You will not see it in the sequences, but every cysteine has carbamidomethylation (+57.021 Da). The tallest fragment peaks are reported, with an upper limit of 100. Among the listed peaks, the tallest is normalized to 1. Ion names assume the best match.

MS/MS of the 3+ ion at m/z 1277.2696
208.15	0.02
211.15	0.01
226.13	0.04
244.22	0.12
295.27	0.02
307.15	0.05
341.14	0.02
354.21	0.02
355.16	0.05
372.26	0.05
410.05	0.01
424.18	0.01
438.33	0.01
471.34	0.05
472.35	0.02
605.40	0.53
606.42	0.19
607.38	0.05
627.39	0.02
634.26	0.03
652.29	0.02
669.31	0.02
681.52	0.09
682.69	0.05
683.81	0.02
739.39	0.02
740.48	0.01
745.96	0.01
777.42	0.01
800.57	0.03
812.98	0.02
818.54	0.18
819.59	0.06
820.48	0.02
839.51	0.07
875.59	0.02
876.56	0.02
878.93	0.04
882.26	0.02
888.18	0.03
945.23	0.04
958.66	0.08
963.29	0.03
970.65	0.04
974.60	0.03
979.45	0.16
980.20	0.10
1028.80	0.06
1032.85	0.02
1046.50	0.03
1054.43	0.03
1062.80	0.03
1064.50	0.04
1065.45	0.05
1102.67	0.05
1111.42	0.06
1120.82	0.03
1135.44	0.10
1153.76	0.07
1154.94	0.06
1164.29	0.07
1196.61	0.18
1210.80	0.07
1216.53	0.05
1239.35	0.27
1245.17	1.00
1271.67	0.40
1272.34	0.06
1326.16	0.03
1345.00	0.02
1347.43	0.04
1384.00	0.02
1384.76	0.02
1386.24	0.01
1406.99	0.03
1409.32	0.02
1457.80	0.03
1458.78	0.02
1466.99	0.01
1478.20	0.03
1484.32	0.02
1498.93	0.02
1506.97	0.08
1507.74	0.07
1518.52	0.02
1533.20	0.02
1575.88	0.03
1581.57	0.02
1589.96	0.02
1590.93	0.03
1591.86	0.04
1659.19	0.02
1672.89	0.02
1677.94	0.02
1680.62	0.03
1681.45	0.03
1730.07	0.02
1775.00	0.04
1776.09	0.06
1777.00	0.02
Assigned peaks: 244.22 -> y(2) +PK; 372.26 -> y(3) +Q; 471.34 -> y(4) +V; 681.52 -> y(6) +PI; 818.54 -> y(7) +H; 1590.93 -> y(15); 839.51 -> y(16)++ +S; 1775.00 -> y(17) +P; 888.18 -> y(17)++; 1384.00 -> y(26)++; 652.29 -> b(6); 876.56 -> b(8) +SH; 963.29 -> b(9) +S; 1064.50 -> b(10) +T; 1347.43 -> b(26)++; 1506.97 -> b(29)++ +FGD; 1196.61 -> b(34)+++; 226.13 -> y(2)-H2O; 355.16 -> y(3)-NH3; 634.26 -> b(6)-H2O; 1046.50 -> b(10)-H2O; 878.93 -> b(17)-H3PO4++; 1457.80 -> b(29)-H3PO4++; 1271.67 -> precursor-H2O+++; 472.35 -> y(4) isotope; 682.69 -> y(6) isotope; 819.59 -> y(7) isotope; 1591.86 -> y(15) isotope
Candidates:
- SPQN(+0.98)SHSHSTPS(+79.97)SSVRPNSPSPTALAFGDHPIVQPK | high
- SPQ(+0.98)NSHSHSTPS(+79.97)SSVRPNSPSPTALAFGDHPIVQPK | very low
PTMs: deamidation on N4 and phosphorylation on S12 | Calculated monoisotopic mass: 3828.7857 Da | Mass error: +0.3 ppm | Intensity explained: 30% | Bond coverage: 13 of 35 | From protein: Serine/threonine-protein kinase tousled-like 1 (TLK1, Q9UKI8) | Observed mass: 3828.787 Da | Order taken from the database: S1-H6, S7-H8, P11-S19, P22-A26, F27-D29, P31-I32, P35-K36

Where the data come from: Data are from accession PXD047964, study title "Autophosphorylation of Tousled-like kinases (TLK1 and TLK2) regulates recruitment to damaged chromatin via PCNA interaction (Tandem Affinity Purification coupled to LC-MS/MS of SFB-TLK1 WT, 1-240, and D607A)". Species of origin: Homo sapiens. Experimental condition: strain: HEK293T; material: cells; treatment: tandem affinity purification with SFB-TLK1 bait; extract: streptavidin and S-protein affinity purified complexes. Protease used: trypsin. Spectra were acquired on Orbitrap Fusion Lumos. Fragments were measured at unit resolution, so match them within 0.5 m/z.